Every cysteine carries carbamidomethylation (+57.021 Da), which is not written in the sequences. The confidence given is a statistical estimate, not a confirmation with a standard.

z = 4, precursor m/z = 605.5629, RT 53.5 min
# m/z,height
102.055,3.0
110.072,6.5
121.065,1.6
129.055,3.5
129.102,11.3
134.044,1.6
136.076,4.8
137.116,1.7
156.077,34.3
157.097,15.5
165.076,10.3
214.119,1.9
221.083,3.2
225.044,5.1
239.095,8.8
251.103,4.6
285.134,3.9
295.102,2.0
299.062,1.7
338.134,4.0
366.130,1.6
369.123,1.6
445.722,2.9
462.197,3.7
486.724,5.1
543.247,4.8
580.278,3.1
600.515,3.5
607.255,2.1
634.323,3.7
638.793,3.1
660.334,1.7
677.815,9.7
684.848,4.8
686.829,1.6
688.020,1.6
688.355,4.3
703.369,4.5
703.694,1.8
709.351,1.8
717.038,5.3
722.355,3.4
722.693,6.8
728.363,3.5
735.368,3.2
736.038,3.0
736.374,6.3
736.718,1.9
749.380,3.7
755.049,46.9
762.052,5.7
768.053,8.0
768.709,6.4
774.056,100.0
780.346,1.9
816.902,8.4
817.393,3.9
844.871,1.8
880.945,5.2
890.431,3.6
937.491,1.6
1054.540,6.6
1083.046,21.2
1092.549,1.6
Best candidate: VGGGSSTIKYTTTSSSSRKSYKH, probability 99%
Molecular formula: C102H167N31O37 | Calculated mass: 2418.2139 Da | Matched intensity: 59% | Order not shown by the fragments: S6-T7, T13-K22
Explained peaks: 156.08 y1, 634.32 y11++, 684.85 y12++, 735.37 y13++, 816.90 y14++, 880.95 y15++, 937.49 y16++, 688.02 y18+++, 717.04 y19+++, 736.04 y20+++, 755.05 y21+++, 774.06 y22+++, 157.10 b2, 214.12 b3, 129.10 a2, 251.10 internal-SY, 110.07 imm H, 136.08 imm Y, 736.37 y20+++ 13C

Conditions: The biological material was derived from Homo sapiens. Tandem mass spectra were obtained by HCD.